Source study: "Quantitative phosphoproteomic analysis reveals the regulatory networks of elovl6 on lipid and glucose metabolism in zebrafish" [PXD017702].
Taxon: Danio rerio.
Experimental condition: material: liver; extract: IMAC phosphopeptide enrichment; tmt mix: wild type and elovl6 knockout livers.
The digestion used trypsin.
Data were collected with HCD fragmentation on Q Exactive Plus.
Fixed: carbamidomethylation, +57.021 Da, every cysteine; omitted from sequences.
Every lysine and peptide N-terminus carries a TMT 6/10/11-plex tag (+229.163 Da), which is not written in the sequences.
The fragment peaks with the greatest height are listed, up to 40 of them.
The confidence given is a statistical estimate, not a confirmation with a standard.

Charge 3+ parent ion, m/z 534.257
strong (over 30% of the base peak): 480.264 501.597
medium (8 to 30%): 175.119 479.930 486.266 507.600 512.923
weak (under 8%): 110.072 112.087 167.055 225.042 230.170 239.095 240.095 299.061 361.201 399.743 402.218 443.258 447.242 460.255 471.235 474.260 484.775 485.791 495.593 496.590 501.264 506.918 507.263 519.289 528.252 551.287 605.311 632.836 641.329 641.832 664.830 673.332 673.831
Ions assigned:
175.119,y1
399.743,y4++
443.258,y5++
402.218,b2
551.287,y7-H3PO4++
471.235,b3-H3PO4
664.830,b8-H3PO4++
501.597,prec-H3PO4+++
512.923,prec-CH4SO+++
528.252,prec-H2O+++
110.072,imm H
112.087,imm R-NH3
230.170,tag ion
Peptide: GDS[+79.9663]M[+15.9949]SKHER
Conf.: 0.95
Next best: none close
Modifications: phosphorylation on S3 and oxidation on M4; Theoretical neutral mass: 1599.7482 Da; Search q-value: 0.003; Stretches of unproven order: G1-D2, S3-M4, K6-E8